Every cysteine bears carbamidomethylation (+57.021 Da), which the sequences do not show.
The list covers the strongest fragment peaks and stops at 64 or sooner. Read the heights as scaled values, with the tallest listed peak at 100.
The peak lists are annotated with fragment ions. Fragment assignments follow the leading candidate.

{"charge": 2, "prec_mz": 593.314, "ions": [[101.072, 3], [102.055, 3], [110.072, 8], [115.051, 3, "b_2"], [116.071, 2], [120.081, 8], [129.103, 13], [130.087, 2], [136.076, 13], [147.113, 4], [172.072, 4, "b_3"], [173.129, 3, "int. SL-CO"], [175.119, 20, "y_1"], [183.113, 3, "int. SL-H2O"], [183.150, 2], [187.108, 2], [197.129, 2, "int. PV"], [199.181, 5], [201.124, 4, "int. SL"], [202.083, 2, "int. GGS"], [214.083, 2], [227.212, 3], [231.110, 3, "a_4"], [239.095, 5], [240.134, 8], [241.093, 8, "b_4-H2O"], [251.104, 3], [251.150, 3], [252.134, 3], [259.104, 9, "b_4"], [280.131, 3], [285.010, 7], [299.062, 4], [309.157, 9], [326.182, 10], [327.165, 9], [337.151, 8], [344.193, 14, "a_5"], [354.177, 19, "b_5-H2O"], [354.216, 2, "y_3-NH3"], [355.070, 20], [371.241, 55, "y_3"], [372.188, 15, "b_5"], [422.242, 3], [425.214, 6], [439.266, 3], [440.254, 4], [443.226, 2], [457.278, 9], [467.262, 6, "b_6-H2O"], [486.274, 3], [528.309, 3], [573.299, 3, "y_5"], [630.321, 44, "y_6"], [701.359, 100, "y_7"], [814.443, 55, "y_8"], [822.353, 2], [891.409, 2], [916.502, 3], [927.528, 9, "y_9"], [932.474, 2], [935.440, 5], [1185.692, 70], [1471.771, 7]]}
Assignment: GGGSLIAGSDPVR (0.99)
Chemical formula: C49H84N16O18
Calculated monoisotopic mass: 1184.6149 Da
Intensity explained: 57%
Backbone bonds with an ion: 9 of 12
Protein: Flagellar attachment zone protein 1 conserved domain-containing protein (1F7.250, Q586D0)
Species: Trypanosoma brucei
Measured neutral mass: 1184.613 Da
Stretches of unproven order: S9-D10, P11-V12

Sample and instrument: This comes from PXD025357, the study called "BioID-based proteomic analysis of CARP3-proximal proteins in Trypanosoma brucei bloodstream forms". Species sampled: Trypanosoma brucei. Experimental condition: material: cells; time: bloodstream form. Protease used: trypsin. The experiment used Q Exactive as its mass spectrometer. These are deconvoluted peaks, so an ion of higher charge, the precursor included, can appear at its 1+ m/z.